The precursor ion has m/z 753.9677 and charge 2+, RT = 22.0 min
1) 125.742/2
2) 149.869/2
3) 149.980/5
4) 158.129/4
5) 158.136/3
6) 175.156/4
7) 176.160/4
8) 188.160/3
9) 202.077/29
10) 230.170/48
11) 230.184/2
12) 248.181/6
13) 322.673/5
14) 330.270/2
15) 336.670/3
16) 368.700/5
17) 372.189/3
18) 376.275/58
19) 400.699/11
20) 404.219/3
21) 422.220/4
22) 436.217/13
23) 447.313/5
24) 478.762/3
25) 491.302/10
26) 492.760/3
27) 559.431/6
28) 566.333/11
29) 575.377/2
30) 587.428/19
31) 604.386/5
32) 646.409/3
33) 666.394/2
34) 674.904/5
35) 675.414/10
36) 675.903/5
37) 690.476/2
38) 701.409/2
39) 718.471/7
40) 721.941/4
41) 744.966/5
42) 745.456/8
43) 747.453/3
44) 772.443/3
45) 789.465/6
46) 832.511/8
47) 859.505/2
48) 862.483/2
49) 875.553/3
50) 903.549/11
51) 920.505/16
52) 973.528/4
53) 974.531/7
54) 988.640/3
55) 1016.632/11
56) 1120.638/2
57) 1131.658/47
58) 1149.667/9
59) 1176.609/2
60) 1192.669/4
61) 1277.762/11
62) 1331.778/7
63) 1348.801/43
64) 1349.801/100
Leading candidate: (tmt)-K(tmt)MNAIDK(tmt) [0.99]
Mods: a TMT 6/10/11-plex tag on the N-terminus, a TMT 6/10/11-plex tag on K1 and a TMT 6/10/11-plex tag on K7 | Monoisotopic mass: 1505.9208 Da | Bond coverage: 6 of 6 | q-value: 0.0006 | From protein: Small ribosomal subunit protein uS2 (rpsB, A0A411DHX8)
Peaks accounted for:
m/z 230.170: whole tag
m/z 376.275: y1
m/z 491.302: y2
m/z 559.431: a1
m/z 566.333: b6^2
m/z 587.428: b1
m/z 604.386: y3
m/z 690.476: a2
m/z 718.471: b2
m/z 744.966: p-H2O^2
m/z 745.456: p-NH3^2
m/z 772.443: y5-NH3
m/z 789.465: y5
m/z 832.511: b3
m/z 875.553: a4
m/z 903.549: b4
m/z 920.505: y6
m/z 988.640: a5
m/z 1016.632: b5
m/z 1131.658: b6
Apparently also in the isolation window: (tmt)-TM(ox)GHAGAIVGGAEDTAQAK(tmt), charge 3, m/z 753.73; its peaks: y2 447.313, y4 646.409, y5 747.453, y6 862.483, y10 1176.609

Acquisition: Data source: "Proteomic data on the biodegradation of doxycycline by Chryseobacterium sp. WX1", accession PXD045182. Source organism: Chryseobacterium sp. P567. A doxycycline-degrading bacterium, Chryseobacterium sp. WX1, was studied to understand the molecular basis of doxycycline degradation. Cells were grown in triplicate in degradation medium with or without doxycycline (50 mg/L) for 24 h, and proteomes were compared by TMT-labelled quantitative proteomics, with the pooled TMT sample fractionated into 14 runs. Sample details: strain: WX1; material: cells; time: 24 h; medium: doxycycline degradation medium. Digest: trypsin. The measurements used Orbitrap Exploris 480 as the mass spectrometer and HCD for fragmentation.